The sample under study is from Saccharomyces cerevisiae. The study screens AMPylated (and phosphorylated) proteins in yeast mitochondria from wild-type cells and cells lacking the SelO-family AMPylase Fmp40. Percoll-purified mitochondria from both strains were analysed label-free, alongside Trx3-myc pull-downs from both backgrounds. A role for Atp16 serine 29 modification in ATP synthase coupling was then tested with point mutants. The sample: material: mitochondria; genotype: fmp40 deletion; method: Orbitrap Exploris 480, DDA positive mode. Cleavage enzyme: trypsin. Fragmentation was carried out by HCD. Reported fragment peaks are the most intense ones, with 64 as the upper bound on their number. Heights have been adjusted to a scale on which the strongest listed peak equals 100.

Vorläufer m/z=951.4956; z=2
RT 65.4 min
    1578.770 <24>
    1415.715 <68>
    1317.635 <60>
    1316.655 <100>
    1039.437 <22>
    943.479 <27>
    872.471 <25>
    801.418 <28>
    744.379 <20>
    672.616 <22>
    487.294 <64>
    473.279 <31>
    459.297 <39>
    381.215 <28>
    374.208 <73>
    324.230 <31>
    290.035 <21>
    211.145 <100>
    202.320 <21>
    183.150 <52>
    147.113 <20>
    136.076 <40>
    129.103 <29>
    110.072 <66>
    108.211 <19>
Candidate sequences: {"LPIYVGGGMAAAGSYIAYK": "confident"}
Formula: C89H136N20O24S
Calculated mass: 1900.9757 Da
Precursor error: +0.5 ppm
Matched intensity: 61%
Bond coverage: 6 of 18
From protein: Dynamin-like GTPase MGM1, mitochondrial (MGM1, P32266)
Position in protein: 73-91
Organism: Saccharomyces cerevisiae
Fragment ions:
    1578.770 <24> <y16>
    1415.715 <68> <y15>
    1317.635 <60> <?>
    1316.655 <100> <?>
    1039.437 <22> <?>
    943.479 <27> <?>
    872.471 <25> <?>
    801.418 <28> <y7>
    744.379 <20> <?>
    672.616 <22> <?>
    487.294 <64> <b4>
    473.279 <31> <internal PIYV>
    459.297 <39> <a4>
    381.215 <28> <y3>
    374.208 <73> <internal PIY>
    324.230 <31> <b3>
    290.035 <21> <?>
    211.145 <100> <b2>
    202.320 <21> <?>
    183.150 <52> <a2>
    147.113 <20> <y1>
    136.076 <40> <Y immonium>
    129.103 <29> <y1-H2O>
    110.072 <66> <?>
    108.211 <19> <?>